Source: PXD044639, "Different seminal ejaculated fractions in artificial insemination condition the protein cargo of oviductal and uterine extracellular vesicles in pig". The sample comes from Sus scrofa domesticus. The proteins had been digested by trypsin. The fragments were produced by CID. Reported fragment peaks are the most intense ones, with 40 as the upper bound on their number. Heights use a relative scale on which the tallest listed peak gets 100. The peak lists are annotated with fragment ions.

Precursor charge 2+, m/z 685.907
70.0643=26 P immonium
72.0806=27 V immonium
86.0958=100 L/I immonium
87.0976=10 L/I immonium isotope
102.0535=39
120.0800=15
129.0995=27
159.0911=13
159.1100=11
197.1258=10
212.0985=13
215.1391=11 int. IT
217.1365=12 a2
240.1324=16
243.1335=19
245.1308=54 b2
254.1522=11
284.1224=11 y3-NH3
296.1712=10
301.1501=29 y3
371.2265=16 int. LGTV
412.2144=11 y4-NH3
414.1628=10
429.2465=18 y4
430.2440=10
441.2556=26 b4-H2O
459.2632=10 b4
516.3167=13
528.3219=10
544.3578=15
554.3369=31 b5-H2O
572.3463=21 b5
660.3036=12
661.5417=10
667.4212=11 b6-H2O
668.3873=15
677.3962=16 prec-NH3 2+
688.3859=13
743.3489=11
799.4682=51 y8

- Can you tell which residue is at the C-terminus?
  Alanine [A].

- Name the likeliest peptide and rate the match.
  MLITILGTVKPNA 99%

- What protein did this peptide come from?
  Galectin (A0A8D1CPB2), residues 168 to 180 (shared; other genes: 2).

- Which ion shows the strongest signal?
  The ion L/I immonium gives the peak at m/z 86.0958; it corresponds to the immonium ion of leucine or isoleucine.

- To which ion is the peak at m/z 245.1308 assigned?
  For m/z 245.1308, the assignment is b2: the first 2 residues (ML), charge 1+.

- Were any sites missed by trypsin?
  There are none.